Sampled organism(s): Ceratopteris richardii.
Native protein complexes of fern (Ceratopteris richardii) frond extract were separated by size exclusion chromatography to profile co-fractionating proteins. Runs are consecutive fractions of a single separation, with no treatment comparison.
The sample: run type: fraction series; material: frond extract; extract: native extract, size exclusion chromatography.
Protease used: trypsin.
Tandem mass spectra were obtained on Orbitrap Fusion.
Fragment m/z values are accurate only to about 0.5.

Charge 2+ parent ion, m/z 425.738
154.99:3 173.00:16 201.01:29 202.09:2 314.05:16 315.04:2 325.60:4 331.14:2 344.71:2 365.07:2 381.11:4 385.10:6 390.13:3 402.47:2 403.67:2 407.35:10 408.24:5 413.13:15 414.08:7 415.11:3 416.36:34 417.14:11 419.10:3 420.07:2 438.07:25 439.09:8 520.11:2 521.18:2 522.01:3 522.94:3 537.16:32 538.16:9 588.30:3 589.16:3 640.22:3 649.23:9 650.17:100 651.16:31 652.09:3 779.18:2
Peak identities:
381.11	y3 +SFK
438.07	y4 +G
537.16	y5 +V
650.17	y6 +L
325.60	y6(2+)
390.13	y7(2+) +E
201.01	b2 +AE
314.05	b3 +L
413.13	b4 +V
173.00	a2
385.10	a4
416.36	precursor-H2O(2+)
439.09	y4+i
538.16	y5+i
651.16	y6+i
Candidates:
1. AELVGSFK: 0.95
Modified residues: none | Calculated mass: 849.4596 Da | Share of listed intensity explained: 79% | Backbone bonds with an ion: 5 of 7 | Order taken from the database: S6-K8